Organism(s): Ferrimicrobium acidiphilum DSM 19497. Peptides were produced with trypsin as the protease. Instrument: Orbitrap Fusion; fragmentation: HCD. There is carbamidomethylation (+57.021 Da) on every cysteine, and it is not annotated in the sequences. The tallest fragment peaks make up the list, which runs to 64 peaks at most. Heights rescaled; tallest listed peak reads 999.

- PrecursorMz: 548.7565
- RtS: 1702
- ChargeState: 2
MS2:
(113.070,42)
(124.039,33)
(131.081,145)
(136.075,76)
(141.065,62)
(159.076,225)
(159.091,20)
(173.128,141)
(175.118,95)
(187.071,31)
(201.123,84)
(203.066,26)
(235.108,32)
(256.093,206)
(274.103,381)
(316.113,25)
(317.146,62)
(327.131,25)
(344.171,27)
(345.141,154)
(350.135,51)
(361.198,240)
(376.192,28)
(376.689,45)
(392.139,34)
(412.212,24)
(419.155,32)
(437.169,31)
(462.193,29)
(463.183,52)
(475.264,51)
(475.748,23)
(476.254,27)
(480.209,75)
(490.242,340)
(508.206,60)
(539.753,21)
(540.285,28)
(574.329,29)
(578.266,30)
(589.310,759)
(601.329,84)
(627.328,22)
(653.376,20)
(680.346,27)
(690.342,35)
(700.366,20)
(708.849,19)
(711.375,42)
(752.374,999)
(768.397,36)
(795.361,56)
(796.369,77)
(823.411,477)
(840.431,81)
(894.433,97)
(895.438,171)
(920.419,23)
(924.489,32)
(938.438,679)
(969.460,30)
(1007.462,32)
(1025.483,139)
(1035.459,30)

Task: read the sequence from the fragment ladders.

In neutral form, the 2+ precursor at m/z 548.7565 has a mass of 1095.498 Da.

y ladder, read from the C-terminal end, beginning with water plus a proton (19.018):
y1 175.118: +156.100 = R
y2 361.198: +186.080 = W
y3 490.242: +129.044 = E
y4 589.310: +99.068 = V
y5 752.374: +163.064 = Y
y6 823.411: +71.037 = A
y7 938.438: +115.027 = D
Whole peptide (MH+) minus the last y ion: 158.07 = a gap (could be A + S, or G + T, in either order)

b ions read from the N-terminal end; the starting point is a proton (1.007):
b2 159.076: +158.069 = a gap (could be A + S, or G + T, in either order)
b3 274.103: +115.027 = D
b4 345.141: +71.038 = A
b5 508.206: +163.065 = Y

These singly charged ions give only part of the sequence: {158.069}DAYVEWR.

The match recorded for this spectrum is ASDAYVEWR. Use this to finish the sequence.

AS accounts for the 158.069 gap (calc. 158.069).
Whole peptide: calculated 1095.499 Da, measured 1095.498.

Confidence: secure, 99%
Fragment ions:
* 131.081 = a2
* 136.075 = imm Y
* 141.065 = b2-H2O
* 159.076 = b2
* 159.091 = imm W
* 175.118 = y1
* 187.071 = int. DA
* 203.066 = int. SD
* 235.108 = int. AY
* 256.093 = b3-H2O
* 274.103 = b3
* 317.146 = a4
* 327.131 = b4-H2O
* 344.171 = y2-NH3
* 345.141 = b4
* 350.135 = int. DAY
* 361.198 = y2
* 376.689 = y5++
* 412.212 = y6++
* 437.169 = int. SDAY
* 480.209 = a5
* 490.242 = y3
* 508.206 = b5
* 539.753 = precursor-H2O++
* 578.266 = int. YVEW
* 589.310 = y4
* 752.374 = y5
* 823.411 = y6
* 920.419 = y7-H2O
* 938.438 = y7
* 1007.462 = y8-H2O
Another precursor seems to contribute: GM(ox)DAEVTGVDIDLHR, charge 3, m/z 548.59; its peaks: y4 540.285, y5 653.376, y6 768.397, y8 924.489